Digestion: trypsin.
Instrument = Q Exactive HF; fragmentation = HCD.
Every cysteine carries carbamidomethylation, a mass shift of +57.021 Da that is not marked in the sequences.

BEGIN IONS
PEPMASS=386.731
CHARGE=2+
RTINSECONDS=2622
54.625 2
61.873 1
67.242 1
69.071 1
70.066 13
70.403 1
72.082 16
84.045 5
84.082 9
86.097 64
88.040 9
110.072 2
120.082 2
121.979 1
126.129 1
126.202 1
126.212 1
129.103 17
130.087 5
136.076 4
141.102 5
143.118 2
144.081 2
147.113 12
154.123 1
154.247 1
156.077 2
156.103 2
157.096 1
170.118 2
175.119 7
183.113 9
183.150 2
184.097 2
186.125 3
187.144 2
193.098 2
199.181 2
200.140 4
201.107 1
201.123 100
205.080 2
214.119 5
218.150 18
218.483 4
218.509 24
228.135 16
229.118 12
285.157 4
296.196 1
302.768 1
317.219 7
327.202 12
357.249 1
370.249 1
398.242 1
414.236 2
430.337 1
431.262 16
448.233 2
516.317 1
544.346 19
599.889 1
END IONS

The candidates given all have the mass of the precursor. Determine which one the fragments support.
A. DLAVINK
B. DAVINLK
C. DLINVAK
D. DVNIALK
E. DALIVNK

Option C. The matched b and y ions number 3 for A, 1 for B, 6 for C, 1 for D and 1 for E.

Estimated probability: 0.98
Explained peaks:
m/z 147.113: y1+
m/z 218.150: y2+
m/z 317.219: y3+
m/z 431.262: y4+
m/z 544.346: y5+
m/z 229.118: b2+
m/z 129.103: y1-H2O+
m/z 130.087: y1-NH3+
m/z 200.140: y2-H2O+
m/z 414.236: y4-NH3+
m/z 88.040: a1+
m/z 201.123: a2+
m/z 186.125: int. NV-CO
m/z 214.119: int. NV
m/z 228.135: int. IN
m/z 285.157: int. NVA
m/z 327.202: int. INV
m/z 398.242: int. INVA
m/z 72.082: immonium V
m/z 84.082: immonium K-NH3
m/z 86.097: immonium L/I